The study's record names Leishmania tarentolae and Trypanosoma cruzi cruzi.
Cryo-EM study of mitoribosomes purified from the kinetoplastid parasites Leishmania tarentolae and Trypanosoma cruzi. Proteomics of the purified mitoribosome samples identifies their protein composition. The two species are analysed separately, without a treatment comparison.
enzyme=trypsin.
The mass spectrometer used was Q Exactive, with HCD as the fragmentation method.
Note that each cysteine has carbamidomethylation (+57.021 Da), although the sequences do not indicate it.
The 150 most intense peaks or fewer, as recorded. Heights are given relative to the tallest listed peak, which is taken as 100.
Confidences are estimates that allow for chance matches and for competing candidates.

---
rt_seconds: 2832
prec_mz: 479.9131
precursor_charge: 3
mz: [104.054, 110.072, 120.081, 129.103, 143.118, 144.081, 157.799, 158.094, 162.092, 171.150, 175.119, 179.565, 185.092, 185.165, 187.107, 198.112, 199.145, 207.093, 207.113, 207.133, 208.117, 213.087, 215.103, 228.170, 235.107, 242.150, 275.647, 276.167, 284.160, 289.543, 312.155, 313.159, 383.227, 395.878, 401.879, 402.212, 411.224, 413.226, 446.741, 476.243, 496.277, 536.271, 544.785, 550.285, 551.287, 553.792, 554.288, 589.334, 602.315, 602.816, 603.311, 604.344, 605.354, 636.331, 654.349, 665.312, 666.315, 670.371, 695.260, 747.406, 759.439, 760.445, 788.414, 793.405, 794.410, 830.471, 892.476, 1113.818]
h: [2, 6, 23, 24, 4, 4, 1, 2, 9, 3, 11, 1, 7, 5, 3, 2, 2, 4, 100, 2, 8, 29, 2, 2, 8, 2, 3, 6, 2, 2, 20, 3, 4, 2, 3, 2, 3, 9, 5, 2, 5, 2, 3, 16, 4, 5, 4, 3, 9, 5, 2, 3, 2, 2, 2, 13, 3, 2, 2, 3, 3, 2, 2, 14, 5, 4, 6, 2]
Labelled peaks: y(1) 175.12 | y(2) 276.17 | y(3) 413.23 | y(4) 550.29 | y(4)^2+ 275.65 | y(5) 665.31 | y(6) 793.41 | y(7) 892.48 | y(7)^2+ 446.74 | y(8)^2+ 496.28 | y(9)^2+ 553.79 | y(10)^2+ 602.32 | y(10)^3+ 401.88 | b(2) 235.11 | y(1)-NH3 158.09 | y(3)-H2O^2+ 198.11 | y(9)-H2O^2+ 544.79 | internal-VV-CO 171.15 | internal-PD-CO 185.09 | internal-DV-CO 187.11 | internal-VV 199.15 | internal-PD 213.09 | internal-DV 215.10 | internal-VK 228.17 | internal-PDV 312.16 | internal-PDVV 411.22 | internal-PDVVKD 654.35 | immonium H 110.07 | immonium F 120.08 | internal-PDV 13C 313.16 | y(10)^3+ 13C 402.21 | y(4) 13C 551.29 | y(10)^2+ 13C 602.82 | y(5) 13C 666.32 | y(6) 13C 794.41
Possible peptides:
* SFPDVVKDHHTR, high
Chemical formula: C63H96N20O19
Mass error: +1.0 ppm
Cleavages seen: 10 of 11
From protein: RNase III domain-containing protein (LtaPh_2713600, A0A640KJA7)
Residues: 62-73
Residues the ladder does not order: S1-F2